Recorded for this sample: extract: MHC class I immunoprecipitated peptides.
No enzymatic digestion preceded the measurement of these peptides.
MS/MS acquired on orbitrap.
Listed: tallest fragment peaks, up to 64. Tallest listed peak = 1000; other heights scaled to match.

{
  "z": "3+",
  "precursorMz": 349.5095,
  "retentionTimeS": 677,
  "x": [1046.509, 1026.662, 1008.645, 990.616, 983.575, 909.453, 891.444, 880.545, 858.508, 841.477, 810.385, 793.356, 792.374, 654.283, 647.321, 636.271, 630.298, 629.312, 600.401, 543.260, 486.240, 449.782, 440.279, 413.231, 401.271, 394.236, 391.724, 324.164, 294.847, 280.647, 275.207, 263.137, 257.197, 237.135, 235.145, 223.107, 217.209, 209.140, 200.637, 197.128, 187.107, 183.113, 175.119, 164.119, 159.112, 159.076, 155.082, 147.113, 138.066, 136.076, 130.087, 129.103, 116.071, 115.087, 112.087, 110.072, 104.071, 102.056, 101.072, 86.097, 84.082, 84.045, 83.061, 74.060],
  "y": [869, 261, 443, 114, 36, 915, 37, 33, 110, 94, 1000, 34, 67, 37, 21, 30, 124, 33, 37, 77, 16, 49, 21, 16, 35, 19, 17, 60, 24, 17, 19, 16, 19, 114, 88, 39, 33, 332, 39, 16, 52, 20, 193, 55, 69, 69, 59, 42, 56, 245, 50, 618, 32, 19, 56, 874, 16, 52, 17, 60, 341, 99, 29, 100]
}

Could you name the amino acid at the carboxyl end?
Arginine, symbol R.

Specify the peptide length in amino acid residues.
9 residues in total.

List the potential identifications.
HVYSGGRDR - 99%

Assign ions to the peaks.
imm H 110.072
imm R-NH3 112.087
imm Y 136.076
y1+ 175.119
a2+ 209.140
int VY-CO 235.145
b2+ 237.135
int VY 263.137
y5++ 280.647
y6++ 324.164
y4-NH3+ 486.240
y5-NH3+ 543.260
y6-H2O+ 629.312
y6-NH3+ 630.298
y6+ 647.321
y7-H2O+ 792.374
y7-NH3+ 793.356
y7+ 810.385
y8-H2O+ 891.444
y8+ 909.453
precursor+ 1046.509